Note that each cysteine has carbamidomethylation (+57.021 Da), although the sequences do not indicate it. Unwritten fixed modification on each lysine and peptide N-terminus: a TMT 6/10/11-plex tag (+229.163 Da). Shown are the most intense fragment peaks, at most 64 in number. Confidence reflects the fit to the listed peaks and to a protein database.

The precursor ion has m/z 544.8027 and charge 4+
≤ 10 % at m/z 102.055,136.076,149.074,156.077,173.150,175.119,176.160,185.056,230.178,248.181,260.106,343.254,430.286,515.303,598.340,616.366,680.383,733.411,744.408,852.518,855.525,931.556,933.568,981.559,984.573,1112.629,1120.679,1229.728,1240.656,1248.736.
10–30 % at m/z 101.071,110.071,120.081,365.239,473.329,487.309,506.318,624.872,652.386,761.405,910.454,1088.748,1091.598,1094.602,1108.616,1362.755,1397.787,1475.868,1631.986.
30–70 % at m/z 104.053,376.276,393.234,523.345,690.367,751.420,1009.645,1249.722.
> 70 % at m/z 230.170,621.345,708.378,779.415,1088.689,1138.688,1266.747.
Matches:
  YLDSAMQEKEFK [0.99]
Modifications: only the fixed ones
Molecular formula: C90[13C]12H161N18[15N]3O28S
Mass error: -1.7 ppm
Bonds covered: 11 of 11
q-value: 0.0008
Precursor neutral mass: 2175.182 Da
Residues the ladder does not order: none
Peak assignments: 101.071: Q immonium | 102.055: E immonium | 104.053: M immonium | 120.081: F immonium | 136.076: Y immonium | 230.170: cleaved tag | 260.106: internal MQ | 365.239: a1 | 376.276: y1 | 393.234: b1 | 487.309: internal EK | 506.318: b2 | 523.345: y2 | 621.345: b3 | 624.872: y6-H2O²⁺ | 652.386: y3 | 680.383: a4 | 690.367: b4-H2O | 708.378: b4 | 744.408: internal QEKE | 751.420: a5 | 761.405: b5-H2O | 779.415: b5 | 910.454: b6 | 1009.645: y4 | 1120.679: y5-H2O | 1138.688: y5 | 1248.736: y6-H2O | 1249.722: y6-NH3 | 1266.747: y6 | 1397.787: y7

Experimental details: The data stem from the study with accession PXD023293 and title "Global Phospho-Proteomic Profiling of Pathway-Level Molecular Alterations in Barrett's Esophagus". The sample comes from Homo sapiens. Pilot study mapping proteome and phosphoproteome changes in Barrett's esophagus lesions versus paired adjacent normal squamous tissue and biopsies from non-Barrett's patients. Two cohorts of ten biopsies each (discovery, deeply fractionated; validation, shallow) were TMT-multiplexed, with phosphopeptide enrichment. Sample conditions: material: esophageal biopsy; multiplexed: Barrett's esophagus, paired adjacent normal and non-Barrett's control biopsies. The peptides result from digestion with trypsin. Acquisition instrument: Q Exactive HF-X. Multiply charged fragments may be listed at their singly charged m/z, since the data were charge-deconvoluted.